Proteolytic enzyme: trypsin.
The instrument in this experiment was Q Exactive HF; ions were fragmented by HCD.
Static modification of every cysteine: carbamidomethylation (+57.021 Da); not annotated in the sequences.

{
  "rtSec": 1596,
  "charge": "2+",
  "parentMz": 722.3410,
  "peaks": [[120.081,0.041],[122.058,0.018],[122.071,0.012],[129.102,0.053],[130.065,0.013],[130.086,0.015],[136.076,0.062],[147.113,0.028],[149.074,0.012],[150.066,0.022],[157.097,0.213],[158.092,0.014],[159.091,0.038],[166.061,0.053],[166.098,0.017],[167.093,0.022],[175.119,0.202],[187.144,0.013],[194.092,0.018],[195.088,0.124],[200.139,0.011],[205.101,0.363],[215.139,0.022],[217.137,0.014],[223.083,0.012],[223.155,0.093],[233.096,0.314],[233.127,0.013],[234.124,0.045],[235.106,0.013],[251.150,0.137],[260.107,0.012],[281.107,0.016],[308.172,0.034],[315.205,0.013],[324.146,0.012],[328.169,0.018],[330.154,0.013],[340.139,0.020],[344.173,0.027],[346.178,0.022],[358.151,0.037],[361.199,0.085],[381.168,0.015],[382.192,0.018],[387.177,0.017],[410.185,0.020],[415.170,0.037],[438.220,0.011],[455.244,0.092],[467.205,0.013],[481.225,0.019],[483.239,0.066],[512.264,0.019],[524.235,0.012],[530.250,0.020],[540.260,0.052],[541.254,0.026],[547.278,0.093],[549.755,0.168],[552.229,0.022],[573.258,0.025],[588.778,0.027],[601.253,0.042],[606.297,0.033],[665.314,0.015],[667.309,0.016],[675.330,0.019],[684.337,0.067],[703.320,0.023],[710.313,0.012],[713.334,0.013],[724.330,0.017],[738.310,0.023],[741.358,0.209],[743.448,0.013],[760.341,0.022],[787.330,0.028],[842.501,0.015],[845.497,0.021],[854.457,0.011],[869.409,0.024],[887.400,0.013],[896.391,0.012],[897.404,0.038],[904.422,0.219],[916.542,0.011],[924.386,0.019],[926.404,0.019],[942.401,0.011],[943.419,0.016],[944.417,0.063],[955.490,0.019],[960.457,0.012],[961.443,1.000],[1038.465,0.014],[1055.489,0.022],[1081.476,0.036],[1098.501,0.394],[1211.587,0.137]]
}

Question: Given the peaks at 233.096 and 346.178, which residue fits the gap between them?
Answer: The distance between the peaks is 113.082, which fits the residue mass of leucine or isoleucine (L/I), 113.084.

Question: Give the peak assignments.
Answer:
m/z 175.12: y(1)
m/z 361.20: y(2)
m/z 547.28: y(3)
m/z 684.34: y(4)
m/z 741.36: y(5)
m/z 904.42: y(6)
m/z 961.44: y(7)
m/z 481.23: y(7)++
m/z 1098.50: y(8)
m/z 549.76: y(8)++
m/z 1211.59: y(9)
m/z 606.30: y(9)++
m/z 233.10: b(2)
m/z 346.18: b(3)
m/z 483.24: b(4)
m/z 540.26: b(5)
m/z 703.32: b(6)
m/z 760.34: b(7)
m/z 897.40: b(8)
m/z 158.09: y(1)-NH3
m/z 344.17: y(2)-NH3
m/z 530.25: y(3)-NH3
m/z 667.31: y(4)-NH3
m/z 724.33: y(5)-NH3
m/z 887.40: y(6)-NH3
m/z 944.42: y(7)-NH3
m/z 1081.48: y(8)-NH3
m/z 328.17: b(3)-H2O
m/z 205.10: a(2)
m/z 455.24: a(4)
m/z 512.26: a(5)
m/z 675.33: a(6)
m/z 869.41: a(8)
m/z 713.33: parent-H2O++
m/z 167.09: internal-HG-CO
m/z 195.09: internal-HG
m/z 223.16: internal-LH-CO
m/z 251.15: internal-LH
m/z 308.17: internal-LHG
m/z 324.15: internal-HW
m/z 358.15: internal-HGY
m/z 381.17: internal-GHW
m/z 382.19: internal-MLH
m/z 415.17: internal-HGYG
m/z 136.08: imm(Y)
m/z 159.09: imm(W)

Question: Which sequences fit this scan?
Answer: TMLHGYGHWWR
Certainty: confident

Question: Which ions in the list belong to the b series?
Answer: b2, b3, b4, b5, b6, b7 and b8.

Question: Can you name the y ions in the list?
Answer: y1, y2, y3, y4, y5, y6, y7, y8 and y9.